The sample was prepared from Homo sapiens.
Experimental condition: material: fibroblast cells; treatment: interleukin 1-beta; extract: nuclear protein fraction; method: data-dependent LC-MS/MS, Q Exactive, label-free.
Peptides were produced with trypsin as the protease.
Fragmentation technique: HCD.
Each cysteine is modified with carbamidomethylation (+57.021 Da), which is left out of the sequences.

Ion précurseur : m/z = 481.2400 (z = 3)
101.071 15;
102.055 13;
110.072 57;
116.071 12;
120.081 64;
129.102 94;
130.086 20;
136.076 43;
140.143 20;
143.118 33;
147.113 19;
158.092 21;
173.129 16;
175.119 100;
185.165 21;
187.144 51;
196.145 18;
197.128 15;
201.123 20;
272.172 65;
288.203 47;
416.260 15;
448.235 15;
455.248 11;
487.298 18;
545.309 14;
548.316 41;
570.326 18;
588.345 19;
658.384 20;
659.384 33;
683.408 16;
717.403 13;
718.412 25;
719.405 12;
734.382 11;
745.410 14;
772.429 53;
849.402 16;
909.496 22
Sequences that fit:
1. VGNN(+0.98)FHNLQEIR (uncertain)
2. VGN(+0.98)NFHNLQEIR (uncertain)
Positional isomers that this scan does not fully resolve.
Protein: Anaphase-promoting complex subunit 10 (ANAPC10, Q9UM13)
Annotation for the leading candidate:
* 101.071 = imm. Q
* 102.055 = imm. E
* 110.072 = imm. H
* 120.081 = imm. F
* 129.102 = a2+
* 158.092 = y1-NH3+
* 175.119 = y1+
* 288.203 = y2+
* 455.248 = y7++
* 545.309 = y4+
* 658.384 = y5+
* 772.429 = y6+
* 909.496 = y7+